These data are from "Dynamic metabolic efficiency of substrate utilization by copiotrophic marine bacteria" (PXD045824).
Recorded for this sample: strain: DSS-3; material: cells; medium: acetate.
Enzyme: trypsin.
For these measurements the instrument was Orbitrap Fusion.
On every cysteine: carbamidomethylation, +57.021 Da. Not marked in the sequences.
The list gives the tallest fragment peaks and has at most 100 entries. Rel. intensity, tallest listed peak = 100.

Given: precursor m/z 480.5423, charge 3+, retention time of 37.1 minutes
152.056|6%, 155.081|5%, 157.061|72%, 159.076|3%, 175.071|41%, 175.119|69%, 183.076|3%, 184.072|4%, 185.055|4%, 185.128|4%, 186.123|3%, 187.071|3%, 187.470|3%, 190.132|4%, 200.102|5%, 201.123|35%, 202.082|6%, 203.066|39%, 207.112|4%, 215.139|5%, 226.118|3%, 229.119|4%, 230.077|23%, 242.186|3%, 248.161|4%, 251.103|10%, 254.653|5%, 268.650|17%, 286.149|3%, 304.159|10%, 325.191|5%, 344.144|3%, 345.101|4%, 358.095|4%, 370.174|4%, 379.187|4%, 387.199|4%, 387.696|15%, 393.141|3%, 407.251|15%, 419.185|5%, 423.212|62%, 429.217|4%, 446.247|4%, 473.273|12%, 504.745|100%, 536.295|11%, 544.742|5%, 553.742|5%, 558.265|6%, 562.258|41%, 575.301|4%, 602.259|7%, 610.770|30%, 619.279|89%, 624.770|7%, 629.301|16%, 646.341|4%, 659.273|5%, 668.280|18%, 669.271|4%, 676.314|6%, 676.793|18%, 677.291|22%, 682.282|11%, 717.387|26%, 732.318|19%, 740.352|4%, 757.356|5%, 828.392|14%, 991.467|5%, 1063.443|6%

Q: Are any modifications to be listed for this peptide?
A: No reportable modification.

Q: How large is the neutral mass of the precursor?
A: A neutral mass of 1438.605 Da follows from (m/z − 1.00728) × 3.

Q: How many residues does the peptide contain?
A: Its length is 12 residues.

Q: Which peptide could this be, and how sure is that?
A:
#1 SDNDYAQAERDR	0.99

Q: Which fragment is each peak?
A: a2 (175.071), y1 (175.119), b2-H2O (185.055), int AQ (200.102), int DN-CO (202.082), b2 (203.066), int DN (230.077), int ER (286.149), int DND (345.101), y6-NH3^2 (379.187), y6^2 (387.696), int NDY (393.141), y7^2 (423.212), y3-NH3 (429.217), y3 (446.247), y8^2 (504.745), y9-NH3^2 (553.742), y4-NH3 (558.265), y9^2 (562.258), y10-NH3^2 (610.770), y10^2 (619.279), y5-NH3 (629.301), y11-NH3^2 (668.280), y11^2 (676.793), y11^2 iso1 (677.291), y6-NH3 (757.356), y7-NH3 (828.392)

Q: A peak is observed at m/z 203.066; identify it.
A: That's b2 at m/z 203.066, in other words the first 2 residues (SD), charge 1+.